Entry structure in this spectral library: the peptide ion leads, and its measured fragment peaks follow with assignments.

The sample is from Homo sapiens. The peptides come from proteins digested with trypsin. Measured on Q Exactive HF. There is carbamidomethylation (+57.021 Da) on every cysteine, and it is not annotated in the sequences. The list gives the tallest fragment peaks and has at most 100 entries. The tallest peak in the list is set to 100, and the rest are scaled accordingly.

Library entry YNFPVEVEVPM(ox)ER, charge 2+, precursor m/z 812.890
	110.072: 11
	116.071: 3
	120.081: 26 <imm. F>
	126.291: 4
	129.103: 26
	130.067: 3
	130.087: 8
	133.402: 3
	136.076: 54 <imm. Y>
	143.119: 3
	147.114: 11
	155.082: 3
	157.135: 3
	159.093: 5
	169.098: 3
	169.134: 38 <int(PV-CO)>
	171.113: 3
	171.150: 10
	173.129: 3
	175.120: 18 <y(1)>
	187.108: 5
	195.090: 6
	197.130: 25 <int(PV)>
	199.146: 4
	201.125: 6 <int(VE-CO)>
	213.088: 3
	215.103: 4
	217.135: 6 <int(FP-CO)>
	226.120: 6
	229.119: 8 <int(VE)>
	233.094: 15
	234.124: 5 <int(NF-CO)>
	240.135: 3
	245.129: 9 <int(FP)>
	250.120: 11 <a(2)>
	261.089: 15 <b(2)-NH3>
	262.122: 3 <int(NF)>
	278.115: 100 <b(2)>
	326.173: 25 <int(PVE)>
	327.169: 3
	344.198: 4 <int(FPV)>
	380.162: 7
	387.165: 4
	397.246: 3
	408.155: 3 <b(3)-NH3>
	425.182: 9 <b(3)>
	425.243: 7 <int(PVEV)>
	427.182: 3
	457.230: 3 <int(VEVE)>
	467.225: 4
	473.242: 6 <int(FPVE)>
	477.218: 3
	484.254: 18 <y(4)-CH4SO>
	493.264: 4
	505.212: 3 <b(4)-NH3>
	531.223: 5 <y(4)-NH3>
	548.253: 38 <y(4)>
	554.290: 8
	577.280: 3
	583.324: 10 <y(5)-CH4SO>
	600.803: 14 <y(10)++>
	642.338: 3 <y(11)-CH4SO++>
	647.321: 20 <y(5)>
	653.356: 5 <int(PVEVEV)>
	668.337: 3
	674.338: 9 <y(11)++>
	701.362: 3
	707.354: 4
	712.367: 17 <y(6)-CH4SO>
	776.365: 35 <y(6)>
	791.083: 4
	791.409: 4
	794.405: 3
	804.394: 3
	828.394: 3
	835.427: 4
	875.435: 32 <y(7)>
	915.418: 5
	916.432: 4
	922.462: 3
	940.479: 28 <y(8)-CH4SO>
	948.497: 5
	986.460: 12 <y(8)-H2O>
	1004.477: 46 <y(8)>
	1017.467: 3
	1039.545: 17 <y(9)-CH4SO>
	1074.512: 3
	1090.046: 3
	1095.569: 3
	1099.570: 5
	1103.546: 21 <y(9)>
	1109.572: 3
	1136.601: 80 <y(10)-CH4SO>
	1182.600: 3
	1200.600: 63 <y(10)>
	1202.573: 3
	1210.597: 4
	1283.671: 7 <y(11)-CH4SO>
	1347.673: 6 <y(11)>
	1426.684: 5
Conf.: 0.99

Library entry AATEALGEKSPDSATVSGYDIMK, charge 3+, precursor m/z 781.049
	110.072: 10
	115.087: 10 <a(2)>
	120.082: 11
	129.103: 28 <y(1)-H2O>
	130.087: 6 <y(1)-NH3>
	136.076: 12 <imm. Y>
	141.103: 3
	143.082: 6 <b(2)>
	143.118: 4
	147.113: 11 <y(1)>
	155.082: 5
	159.077: 5
	171.114: 7
	173.093: 5
	173.129: 11
	175.120: 17
	185.093: 6
	185.129: 3
	185.166: 6
	187.072: 5
	198.125: 5
	199.181: 4
	200.104: 5
	201.088: 4
	201.125: 6
	203.103: 5
	213.088: 8
	215.140: 7
	226.120: 25 <b(3)-H2O>
	231.098: 7
	240.135: 4
	243.136: 7
	244.131: 5 <b(3)>
	278.154: 8 <y(2)>
	284.125: 5 <int(ATE-H2O)>
	295.142: 4
	297.157: 13 <int(GEK-H2O)>
	302.137: 8 <int(ATE)>
	313.153: 5
	315.169: 5 <int(GEK)>
	341.147: 4
	355.162: 5 <b(4)-H2O>
	373.176: 4 <b(4)>
	423.151: 7 <int(SGYD)>
	426.198: 6 <b(5)-H2O>
	444.209: 4 <b(5)>
	481.242: 5
	484.327: 14
	500.278: 3
	506.264: 4 <y(4)>
	536.240: 4
	583.396: 7
	588.784: 4
	601.840: 16
	611.785: 11
	620.300: 4 <b(13)-H2O++>
	634.357: 5
	637.361: 8
	660.309: 100
	669.325: 5 <y(5)>
	682.465: 4
	692.872: 5
	708.340: 4 <y(6)-H2O>
	716.348: 8
	716.854: 29
	726.351: 11 <y(6)>
	727.366: 4
	736.372: 3
	749.380: 3
	749.912: 17
	759.368: 4
	763.401: 6
	764.372: 4
	771.897: 7
	772.390: 15
	785.424: 3
	804.407: 4
	811.388: 4
	813.386: 28 <y(7)>
	855.403: 5 <y(16)-H2O++>
	882.431: 5
	912.455: 9 <y(8)>
	949.469: 4 <y(18)++>
	952.474: 5
	958.484: 5 <b(10)>
	1010.486: 5
	1013.495: 8 <y(9)>
	1021.493: 5
	1039.509: 9
	1084.545: 4 <y(10)>
	1108.537: 4
	1125.506: 5
	1171.570: 4 <y(11)>
	1202.672: 22
	1222.564: 14
	1273.710: 5
	1319.618: 8
	1383.657: 9 <y(13)>
	1470.680: 4 <y(14)>
	1498.812: 4
Conf.: 0.99